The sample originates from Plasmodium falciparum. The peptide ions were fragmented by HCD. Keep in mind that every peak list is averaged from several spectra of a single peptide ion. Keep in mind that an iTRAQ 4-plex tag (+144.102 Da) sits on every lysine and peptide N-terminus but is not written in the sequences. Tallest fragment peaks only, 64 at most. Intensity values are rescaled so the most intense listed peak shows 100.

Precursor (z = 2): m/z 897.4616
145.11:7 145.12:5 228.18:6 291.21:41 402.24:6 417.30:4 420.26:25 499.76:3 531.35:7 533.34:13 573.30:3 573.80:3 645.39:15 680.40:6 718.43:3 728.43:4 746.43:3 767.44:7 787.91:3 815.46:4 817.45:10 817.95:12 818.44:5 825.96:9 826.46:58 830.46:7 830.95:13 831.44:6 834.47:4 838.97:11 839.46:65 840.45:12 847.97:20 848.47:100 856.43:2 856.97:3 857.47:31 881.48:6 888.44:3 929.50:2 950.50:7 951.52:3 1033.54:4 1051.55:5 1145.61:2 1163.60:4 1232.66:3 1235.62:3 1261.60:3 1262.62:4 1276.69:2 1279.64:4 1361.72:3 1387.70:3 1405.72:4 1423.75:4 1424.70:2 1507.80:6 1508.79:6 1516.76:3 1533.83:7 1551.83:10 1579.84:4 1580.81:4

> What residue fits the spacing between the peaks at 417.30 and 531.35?
Observed difference: 114.05. Matching residue: asparagine (N). Residue mass: 114.04.

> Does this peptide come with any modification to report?
Yes, as follows: phosphorylation on S5.

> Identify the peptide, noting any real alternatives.
KNNTS(ph)NSFLEK, 98%

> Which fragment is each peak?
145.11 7 intact tag
145.12 5 ?
228.18 6 ?
291.21 41 y1
402.24 6 y2-H2O
417.30 4 b1
420.26 25 y2
499.76 3 ?
531.35 7 b2
533.34 13 y3
573.30 3 ?
573.80 3 ?
645.39 15 b3
680.40 6 y4
718.43 3 a4
728.43 4 b4-H2O
746.43 3 b4
767.44 7 y5
787.91 3 ?
815.46 4 b5-H3PO4
817.45 10 ?
817.95 12 ?
818.44 5 ?
825.96 9 ?
826.46 58 ?
830.46 7 ?
830.95 13 ?
831.44 6 ?
834.47 4 ?
838.97 11 ?
839.46 65 ?
840.45 12 ?
847.97 20 ?
848.47 100 parent-H3PO4++
856.43 2 ?
856.97 3 ?
857.47 31 ?
881.48 6 y6
888.44 3 ?
929.50 2 b6-H3PO4
950.50 7 y7-H3PO4
951.52 3 ?
1033.54 4 ?
1051.55 5 y8-H3PO4
1145.61 2 ?
1163.60 4 b8-H3PO4
1232.66 3 ?
1235.62 3 ?
1261.60 3 ?
1262.62 4 ?
1276.69 2 b9-H3PO4
1279.64 4 y10-H3PO4
1361.72 3 ?
1387.70 3 ?
1405.72 4 b10-H3PO4
1423.75 4 ?
1424.70 2 ?
1507.80 6 ?
1508.79 6 ?
1516.76 3 ?
1533.83 7 ?
1551.83 10 ?
1579.84 4 ?
1580.81 4 ?

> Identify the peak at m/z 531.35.
For m/z 531.35, the assignment is b2: the first 2 residues (KN), charge 1+.

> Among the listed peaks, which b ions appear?
b1, b2, b3 and b4.

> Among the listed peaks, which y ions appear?
y1, y2, y3, y4, y5 and y6.